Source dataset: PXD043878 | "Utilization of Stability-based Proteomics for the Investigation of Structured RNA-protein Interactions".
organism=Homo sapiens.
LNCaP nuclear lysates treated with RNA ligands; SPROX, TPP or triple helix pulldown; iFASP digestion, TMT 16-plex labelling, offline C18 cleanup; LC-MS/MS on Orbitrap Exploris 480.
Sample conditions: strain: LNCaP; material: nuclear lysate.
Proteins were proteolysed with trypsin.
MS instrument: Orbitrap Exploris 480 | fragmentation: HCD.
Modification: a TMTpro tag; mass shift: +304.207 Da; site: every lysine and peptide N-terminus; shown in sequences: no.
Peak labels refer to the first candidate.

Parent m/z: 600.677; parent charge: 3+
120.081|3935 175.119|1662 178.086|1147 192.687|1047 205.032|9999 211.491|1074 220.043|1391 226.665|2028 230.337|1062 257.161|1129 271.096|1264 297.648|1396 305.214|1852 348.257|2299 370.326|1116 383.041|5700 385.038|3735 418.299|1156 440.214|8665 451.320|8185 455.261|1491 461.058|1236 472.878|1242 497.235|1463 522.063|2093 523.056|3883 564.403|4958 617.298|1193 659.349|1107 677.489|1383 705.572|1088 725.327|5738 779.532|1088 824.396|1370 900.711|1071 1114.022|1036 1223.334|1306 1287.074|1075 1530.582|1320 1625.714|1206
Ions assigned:
y1 451.32
y2 564.40
y3 677.49
b1 440.21
b2 497.24
b4 725.33
b5 824.40
cleaved tag 305.21
Match: C[Dioxidation]GPMVLDALIK (prob. 90%)
Chemical formula: C67[13C]14H140N14[15N]4O22S2
Matched intensity: 35%
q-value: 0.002
Source protein: Succinate dehydrogenase [ubiquinone] iron-sulfur subunit, mitochondrial (SDHB, P21912)
Residues: 68-78
Order not shown by the fragments: P3-M4, L6-A8